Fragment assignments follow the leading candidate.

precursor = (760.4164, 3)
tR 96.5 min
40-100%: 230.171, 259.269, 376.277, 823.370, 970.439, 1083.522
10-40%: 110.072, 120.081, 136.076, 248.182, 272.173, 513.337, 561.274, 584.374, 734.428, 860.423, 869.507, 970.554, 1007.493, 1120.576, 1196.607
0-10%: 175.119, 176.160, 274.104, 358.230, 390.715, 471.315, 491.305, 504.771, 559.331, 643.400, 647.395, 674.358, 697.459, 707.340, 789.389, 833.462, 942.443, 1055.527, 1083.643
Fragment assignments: 823.370 b5 | 970.439 b6 | 376.277 y1 | 1083.522 b7 | 230.171 tag ion | 120.081 imm. F | 513.337 y2 | 584.374 y3 | 970.554 y7 | 561.274 b3 | 110.072 imm. H | 869.507 y6 | 1196.607 b8 | 697.459 y4 | 942.443 a6 | 1055.527 a7 | 1083.643 y8 | 274.104 internal TGD
Potential peptides:
1. [+229.1629]-ESDFDFLLLTGDIAHK[+229.1629] - 99%
Elemental formula: C99[13C]8H165N21[15N]2O31
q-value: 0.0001
Protein match: Uncharacterized metallophosphoesterase-like protein YydB (yydB, Q45600)
Taxon: Bacillus subtilis
Precursor neutral mass: 2278.227 Da
Residues whose order the peaks leave open: E1-D3, F4-D5, G11-D12

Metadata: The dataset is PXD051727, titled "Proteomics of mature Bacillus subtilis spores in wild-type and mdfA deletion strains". The sample was obtained from Bacillus subtilis PY79. Digestion was done with trypsin. MS used: Orbitrap Fusion.